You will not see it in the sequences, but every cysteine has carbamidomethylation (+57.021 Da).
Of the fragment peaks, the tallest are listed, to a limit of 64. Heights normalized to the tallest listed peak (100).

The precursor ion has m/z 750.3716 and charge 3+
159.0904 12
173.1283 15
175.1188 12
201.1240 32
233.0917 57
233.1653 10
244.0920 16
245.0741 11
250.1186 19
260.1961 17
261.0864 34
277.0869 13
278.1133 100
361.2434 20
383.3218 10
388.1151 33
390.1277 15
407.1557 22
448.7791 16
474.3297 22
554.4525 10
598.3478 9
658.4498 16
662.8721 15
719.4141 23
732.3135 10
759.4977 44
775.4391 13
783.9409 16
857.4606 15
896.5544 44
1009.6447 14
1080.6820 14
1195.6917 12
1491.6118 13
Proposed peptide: YNEEM[Oxidation]ELEDAIHTAILTLK - near certain
Mods: oxidation on M5
Elemental formula: C98H157N23O35S
Theoretical neutral mass: 2248.0933 Da
Observed mass: 2248.093 Da
Assignments: 244.0920 = internal-NE; 250.1186 = a2; 260.1961 = y2; 261.0864 = b2-NH3; 277.0869 = internal-EM[Oxidation]; 278.1133 = b2; 361.2434 = y3; 390.1277 = b3-NH3; 407.1557 = b3; 448.7791 = y8^2+; 474.3297 = y4; 598.3478 = y11^2+; 658.4498 = y6; 662.8721 = y12^2+; 719.4141 = y13^2+; 759.4977 = y7; 775.4391 = y14-NH3^2+; 783.9409 = y14^2+; 857.4606 = y15^2+; 896.5544 = y8; 1009.6447 = y9; 1080.6820 = y10; 1195.6917 = y11

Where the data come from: Sample from Trichoplax sp. H2. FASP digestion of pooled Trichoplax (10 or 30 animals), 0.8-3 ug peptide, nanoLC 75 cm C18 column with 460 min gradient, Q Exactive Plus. Recorded for this sample: material: whole animals. Digested with trypsin. Spectra were acquired by HCD fragmentation.